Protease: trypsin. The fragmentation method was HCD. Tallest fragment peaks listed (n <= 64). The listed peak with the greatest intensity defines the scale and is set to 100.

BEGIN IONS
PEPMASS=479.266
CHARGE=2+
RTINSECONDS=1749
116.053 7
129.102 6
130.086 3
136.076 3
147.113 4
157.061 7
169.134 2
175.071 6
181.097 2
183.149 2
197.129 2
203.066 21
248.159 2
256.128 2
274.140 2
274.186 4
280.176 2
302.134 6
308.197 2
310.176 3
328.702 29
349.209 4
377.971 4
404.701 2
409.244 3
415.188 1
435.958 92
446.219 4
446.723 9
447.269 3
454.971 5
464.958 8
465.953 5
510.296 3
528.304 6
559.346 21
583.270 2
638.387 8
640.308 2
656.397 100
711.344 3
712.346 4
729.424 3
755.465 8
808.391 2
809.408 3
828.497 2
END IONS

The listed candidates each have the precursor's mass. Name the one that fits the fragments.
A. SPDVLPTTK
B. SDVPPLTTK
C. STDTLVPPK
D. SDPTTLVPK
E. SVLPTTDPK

SDVPPLTTK, candidate B. Matched ions (b and y): 5 for A, 10 for B, 1 for C, 3 for D and 1 for E.

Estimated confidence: 99%
Fragment assignments:
m/z 147.113: y1
m/z 248.159: y2
m/z 349.209: y3
m/z 559.346: y5
m/z 280.176: y5^2
m/z 656.397: y6
m/z 328.702: y6^2
m/z 755.465: y7
m/z 203.066: b2
m/z 302.134: b3
m/z 129.102: y1-H2O
m/z 130.086: y1-NH3
m/z 638.387: y6-H2O
m/z 175.071: a2
m/z 274.140: a3
m/z 169.134: int(VP-CO)
m/z 197.129: int(VP)
m/z 308.197: int(PPL)
m/z 409.244: int(PPLT)
m/z 510.296: int(PPLTT)